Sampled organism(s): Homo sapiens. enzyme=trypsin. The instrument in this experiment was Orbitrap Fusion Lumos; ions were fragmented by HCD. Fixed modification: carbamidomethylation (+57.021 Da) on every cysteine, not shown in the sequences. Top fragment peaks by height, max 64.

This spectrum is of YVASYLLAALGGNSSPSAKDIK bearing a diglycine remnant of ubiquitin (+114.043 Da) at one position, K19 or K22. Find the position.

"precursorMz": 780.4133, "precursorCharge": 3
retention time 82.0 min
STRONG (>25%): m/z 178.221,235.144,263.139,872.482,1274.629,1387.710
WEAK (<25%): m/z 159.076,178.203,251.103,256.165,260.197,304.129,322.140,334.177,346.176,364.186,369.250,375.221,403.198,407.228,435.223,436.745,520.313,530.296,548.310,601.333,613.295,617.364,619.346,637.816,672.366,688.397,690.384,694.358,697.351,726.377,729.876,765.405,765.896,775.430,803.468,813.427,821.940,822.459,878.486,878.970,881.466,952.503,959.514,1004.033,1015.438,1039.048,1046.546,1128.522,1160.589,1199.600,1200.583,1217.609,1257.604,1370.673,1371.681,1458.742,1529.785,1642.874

Localization to K19 is in line with y2 at 260.197 and y3 at 375.221; localization to K22 is not. Answer: K19 (YVASYLLAALGGNSSPSAK[+114.0429]DIK).

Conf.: very high
Fragment matches:
159.076	int(AS)
235.144	a2
251.103	int(SY)
256.165	int(LAA)
260.197	y2
263.139	b2
304.129	int(ASY-H2O)
322.140	int(ASY)
334.177	b3
346.176	int(SYL-H2O)
364.186	int(SYL)
369.250	int(LLAA)
375.221	y3
403.198	b4-H2O
435.223	int(ASYL)
436.745	y7++
613.295	int(PSAK[+114.0429]D)
617.364	y4
637.816	y12++
688.397	y5
694.358	y13++
697.351	b6
726.377	int(PSAK[+114.0429]DI)
729.876	y14++
765.405	y15++
775.430	y6
813.427	y16-NH3++
821.940	y16++
872.482	y7
878.486	y17++
881.466	b8
952.503	b9
959.514	y8
1039.048	y20++
1046.546	y9
1160.589	y10
1199.600	y11-H2O
1200.583	y11-NH3
1217.609	y11
1257.604	y12-NH3
1274.629	y12
1370.673	y13-NH3
1371.681	y13-NH3 13C
1387.710	y13
1458.742	y14
1529.785	y15
1642.874	y16